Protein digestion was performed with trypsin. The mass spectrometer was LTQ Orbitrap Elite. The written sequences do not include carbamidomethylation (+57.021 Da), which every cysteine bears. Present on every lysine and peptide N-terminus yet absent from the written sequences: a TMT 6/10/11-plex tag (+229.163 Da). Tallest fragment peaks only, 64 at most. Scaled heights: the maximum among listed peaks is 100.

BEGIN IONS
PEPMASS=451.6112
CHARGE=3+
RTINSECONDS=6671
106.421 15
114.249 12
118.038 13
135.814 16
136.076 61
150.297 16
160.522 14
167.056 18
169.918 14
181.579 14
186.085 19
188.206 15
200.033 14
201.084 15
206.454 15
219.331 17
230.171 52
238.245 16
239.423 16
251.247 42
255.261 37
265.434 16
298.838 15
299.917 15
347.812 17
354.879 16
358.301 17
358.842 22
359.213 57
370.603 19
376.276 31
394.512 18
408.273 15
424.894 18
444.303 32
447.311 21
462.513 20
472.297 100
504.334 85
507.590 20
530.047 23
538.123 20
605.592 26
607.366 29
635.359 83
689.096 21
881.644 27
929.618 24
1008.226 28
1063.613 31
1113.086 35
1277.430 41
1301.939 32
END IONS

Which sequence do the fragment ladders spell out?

Precursor m/z 451.6112, charge 3+, neutral mass 1351.812 Da.

Starting from water plus a proton (19.018), the y series reads from the C-terminus:
y1 376.276: +357.258 = K(+229.16)
y2 447.311: +71.035 = A
y3 504.334: +57.023 = G
The gap from the last y ion to the whole peptide (MH+) is 848.49, which corresponds to an open gap

b ions: N-terminus first, starting mass one proton (1.007):
b1 359.213: +358.206 = E with the terminal +229.16
b2 472.297: +113.084 = L/I
b3 635.359: +163.062 = Y

Given the precursor mass, the b ion at 635.359 and the y ion at 504.334 break bonds that are 214.13 apart: perhaps L/I + T (order unknown)

So far the sequence reads ELY[214.13 Da]GAK, with masses in place of the unread parts. Any L could be I.

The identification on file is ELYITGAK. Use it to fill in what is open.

214.13: IT, 214.132 by calculation
Its calculated mass is 1351.812 Da, and the precursor gives 1351.812.

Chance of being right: 95%
Peak identities: b2 472.297 | y3 504.334 | b3 635.359 | imm. Y 136.076 | b1 359.213 | tag ion 230.171 | a2 444.303 | y1 376.276 | a3 607.366 | y2 447.311